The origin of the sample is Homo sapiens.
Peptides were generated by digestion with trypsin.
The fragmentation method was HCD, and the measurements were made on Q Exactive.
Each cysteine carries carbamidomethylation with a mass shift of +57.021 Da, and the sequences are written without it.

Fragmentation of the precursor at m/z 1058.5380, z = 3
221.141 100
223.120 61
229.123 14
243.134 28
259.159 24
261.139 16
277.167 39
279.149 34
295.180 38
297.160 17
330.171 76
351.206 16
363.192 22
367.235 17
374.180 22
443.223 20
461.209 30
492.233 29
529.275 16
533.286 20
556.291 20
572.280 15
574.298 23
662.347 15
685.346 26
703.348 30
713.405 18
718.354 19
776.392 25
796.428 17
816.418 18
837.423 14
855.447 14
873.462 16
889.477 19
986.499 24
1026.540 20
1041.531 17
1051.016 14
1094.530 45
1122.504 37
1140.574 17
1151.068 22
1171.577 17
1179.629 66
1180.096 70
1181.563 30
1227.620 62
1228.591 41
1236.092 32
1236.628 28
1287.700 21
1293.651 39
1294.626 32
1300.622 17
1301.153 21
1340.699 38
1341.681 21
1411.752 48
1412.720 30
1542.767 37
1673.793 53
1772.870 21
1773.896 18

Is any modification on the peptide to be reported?
No, nothing to report.

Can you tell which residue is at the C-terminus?
Lysine, K.

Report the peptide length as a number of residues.
Its length is 29 residues.

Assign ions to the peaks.
b(3) (330.17); y(11) (1227.62); y(15) (1673.79); y(13) (1411.75); y(20)²⁺ (1094.53); y(12) (1340.70); y(14) (1542.77); b(4) (461.21); b(6) (703.35); y(4) (492.23); y(7) (776.39); y(18)²⁺ (986.50); b(5) (574.30); y(3) (363.19); y(21)²⁺ (1151.07); LEM internal (374.18); b(25)²⁺ (1341.68); y(16) (1772.87); y(9) (1026.54); b(5)-H2O (556.29); y(8) (889.48); b(7) (816.42); y(24)²⁺ (1300.62); y(10) (1140.57); b(8) (873.46); y(6) (662.35); y(15)²⁺ (837.42); y(19)²⁺ (1051.02); b(8)-H2O (855.45)

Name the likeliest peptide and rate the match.
SLEMLELGLSEAQVMMALSNHLNAVESEK
Conf.: high, 99%

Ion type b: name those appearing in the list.
b3, b4, b5, b6, b7, b8 and b25.